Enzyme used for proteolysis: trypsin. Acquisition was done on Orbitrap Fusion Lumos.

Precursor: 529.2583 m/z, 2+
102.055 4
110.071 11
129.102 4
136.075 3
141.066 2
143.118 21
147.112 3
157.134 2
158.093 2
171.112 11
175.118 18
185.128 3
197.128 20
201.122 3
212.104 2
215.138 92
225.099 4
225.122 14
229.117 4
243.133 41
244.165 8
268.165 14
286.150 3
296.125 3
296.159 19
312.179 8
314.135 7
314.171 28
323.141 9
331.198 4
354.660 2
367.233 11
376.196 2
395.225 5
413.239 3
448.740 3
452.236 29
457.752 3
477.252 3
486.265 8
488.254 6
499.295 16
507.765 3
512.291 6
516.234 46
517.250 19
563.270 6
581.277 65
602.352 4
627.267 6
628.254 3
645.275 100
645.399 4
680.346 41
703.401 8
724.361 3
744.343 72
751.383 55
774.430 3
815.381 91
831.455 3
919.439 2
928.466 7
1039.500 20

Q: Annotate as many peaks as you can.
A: y1+ +R at 175.118, y2+ +H at 312.179, y4+ +GM(ox) at 516.234, y5+ +E at 645.275, y5++ at 323.141, y6+ +V at 744.343, y7+ +A at 815.381, y8+ +L at 928.466, b2+ +EL at 243.133, b3+ +A at 314.171, b4+ +V at 413.239, y1-NH3+ at 158.093, y4-CH4SO+ at 452.236, y5-CH4SO+ at 581.277, y5-H2O+ at 627.267, y5-NH3+ at 628.254, y5-H2O++ at 314.135, y6-CH4SO+ at 680.346, y7-CH4SO+ at 751.383, b2-H2O+ at 225.122, b3-H2O+ at 296.159, b4-H2O+ at 395.225, a1+ at 102.055, a2+ at 215.138, internal AV-CO at 143.118, internal LA-CO at 157.134, internal AV at 171.112, internal LA at 185.128, internal VE-CO at 201.122, internal VE at 229.117, imm(H) at 110.071

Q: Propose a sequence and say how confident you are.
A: ELAVEGM(ox)HR
Confidence: near certain, 99%

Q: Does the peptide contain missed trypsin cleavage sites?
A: There are none.